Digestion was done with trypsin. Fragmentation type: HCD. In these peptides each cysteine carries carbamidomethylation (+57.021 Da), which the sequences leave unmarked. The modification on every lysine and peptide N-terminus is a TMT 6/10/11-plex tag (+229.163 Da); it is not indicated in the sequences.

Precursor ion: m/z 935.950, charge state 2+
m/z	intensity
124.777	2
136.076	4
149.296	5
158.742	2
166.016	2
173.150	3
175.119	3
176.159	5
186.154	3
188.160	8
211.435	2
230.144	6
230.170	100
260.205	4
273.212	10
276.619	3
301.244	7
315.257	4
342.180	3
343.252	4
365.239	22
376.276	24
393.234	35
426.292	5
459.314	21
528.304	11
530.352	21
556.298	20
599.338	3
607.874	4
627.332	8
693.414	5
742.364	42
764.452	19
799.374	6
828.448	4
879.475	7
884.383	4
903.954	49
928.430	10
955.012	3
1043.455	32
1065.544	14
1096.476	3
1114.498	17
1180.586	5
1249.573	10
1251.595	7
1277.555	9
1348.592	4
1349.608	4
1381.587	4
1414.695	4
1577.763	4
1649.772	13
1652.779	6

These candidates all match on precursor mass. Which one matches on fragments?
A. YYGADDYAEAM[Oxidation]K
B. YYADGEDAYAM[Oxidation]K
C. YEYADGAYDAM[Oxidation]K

Candidate B. Matches (b and y ions) = 6 for A, 11 for B and 6 for C.

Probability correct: 0.99
Explained peaks:
376.276: y1
828.448: y5
393.234: b1
556.298: b2
627.332: b3
742.364: b4
928.430: b6
1043.455: b7
1114.498: b8
1277.555: b9
1348.592: b10
459.314: y2-64
530.352: y3-64
693.414: y4-64
764.452: y5-64
879.475: y6-64
1065.544: y8-64
1096.476: b8-18
365.239: a1
528.304: a2
599.338: a3
903.954: parent-64^2+
136.076: Y immonium
230.170: cleaved tag